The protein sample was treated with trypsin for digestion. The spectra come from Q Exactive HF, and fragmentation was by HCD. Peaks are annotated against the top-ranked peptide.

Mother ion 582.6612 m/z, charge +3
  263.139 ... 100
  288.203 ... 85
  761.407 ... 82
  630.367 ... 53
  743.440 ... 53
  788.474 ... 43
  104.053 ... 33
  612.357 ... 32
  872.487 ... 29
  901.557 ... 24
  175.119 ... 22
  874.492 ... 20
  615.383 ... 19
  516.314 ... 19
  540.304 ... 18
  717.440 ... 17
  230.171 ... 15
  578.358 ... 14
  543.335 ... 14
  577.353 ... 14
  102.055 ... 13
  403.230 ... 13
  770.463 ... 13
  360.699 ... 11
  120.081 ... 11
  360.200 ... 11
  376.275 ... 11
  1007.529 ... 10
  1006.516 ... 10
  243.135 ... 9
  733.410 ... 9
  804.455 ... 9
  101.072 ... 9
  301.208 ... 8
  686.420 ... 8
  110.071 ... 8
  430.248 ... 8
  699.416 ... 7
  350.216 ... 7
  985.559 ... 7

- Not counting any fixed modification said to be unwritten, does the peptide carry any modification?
  Yes. Modification list: a TMT 6/10/11-plex tag on the N-terminus.

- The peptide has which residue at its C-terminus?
  R (arginine).

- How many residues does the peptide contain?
  The peptide is 14 residues long.

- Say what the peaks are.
  175.12 → y1
288.20 → y2
403.23 → y3
516.31 → y4
615.38 → y5
686.42 → y6
743.44 → y7
872.49 → y8
301.21 → b1
430.25 → b2
543.34 → b3
630.37 → b4
761.41 → b5
874.49 → b6
612.36 → b4-H2O
733.41 → a5
243.14 → int(EI)
102.06 → Imm-E
104.05 → Imm-M
230.17 → whole tag

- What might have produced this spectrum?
  (+229.16)-AEISMLEGAVLDIR
Conf.: 99%